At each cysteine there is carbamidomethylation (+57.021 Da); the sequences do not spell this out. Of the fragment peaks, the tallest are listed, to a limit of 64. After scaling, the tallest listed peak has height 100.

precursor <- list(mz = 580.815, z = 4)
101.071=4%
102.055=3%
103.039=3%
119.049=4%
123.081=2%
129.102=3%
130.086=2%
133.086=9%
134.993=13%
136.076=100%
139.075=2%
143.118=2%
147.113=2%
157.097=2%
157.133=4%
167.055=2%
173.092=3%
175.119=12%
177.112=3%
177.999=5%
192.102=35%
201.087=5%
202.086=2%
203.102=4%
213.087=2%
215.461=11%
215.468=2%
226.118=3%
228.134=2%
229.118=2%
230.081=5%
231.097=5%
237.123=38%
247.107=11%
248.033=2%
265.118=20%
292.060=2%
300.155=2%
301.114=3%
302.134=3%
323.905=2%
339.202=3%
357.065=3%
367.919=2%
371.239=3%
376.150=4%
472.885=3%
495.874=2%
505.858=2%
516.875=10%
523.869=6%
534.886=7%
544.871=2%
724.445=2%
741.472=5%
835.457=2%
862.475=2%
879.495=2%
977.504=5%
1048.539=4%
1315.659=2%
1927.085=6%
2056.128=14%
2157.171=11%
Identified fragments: 175.119: y(1) +R; 741.472: y(6); 371.239: y(6)++; 1927.085: y(16); 2056.128: y(17) +E; 2157.171: y(18) +T; 265.118: b(2) +YT; 724.445: y(6)-NH3; 247.107: b(2)-H2O; 376.150: b(3)-H2O; 237.123: a(2); 173.092: EA-CO internal; 201.087: EA internal; 203.102: TE-CO internal; 213.087: TE-H2O internal; 229.118: VE internal; 231.097: TE internal; 300.155: EAV internal; 302.134: TEA internal; 101.071: imm. Q; 102.055: imm. E; 136.076: imm. Y
Rank 1: YTEAVEQFREIVNPSIIRR (fairly confident, 90%)
Chemical formula: C103H166N30O31; Theoretical neutral mass: 2319.2335 Da; Matched intensity: 58%; Bond coverage: 5 of 18; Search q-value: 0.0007; Taxon: Synechocystis sp.; Precursor neutral mass: 2319.231 Da; Order not fixed by the main ion series: A4-N13, P14-R18

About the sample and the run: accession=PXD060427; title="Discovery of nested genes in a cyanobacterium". Organism of origin: Synechocystis sp. PCC 6803. Sample details: strain: PCC 6803 wild type; material: cells; genotype: wild type carrying rhamnose-inducible FLAG-tagged protein plasmid; medium: CD medium, high-density cultivation; time: 24 h after rhamnose induction; extract: anti-FLAG co-immunoprecipitation eluate. Protease: trypsin. Instrument = Q Exactive HF. The peak lists were processed by MaxQuant, which moves fragments of known charge to their 1+ m/z.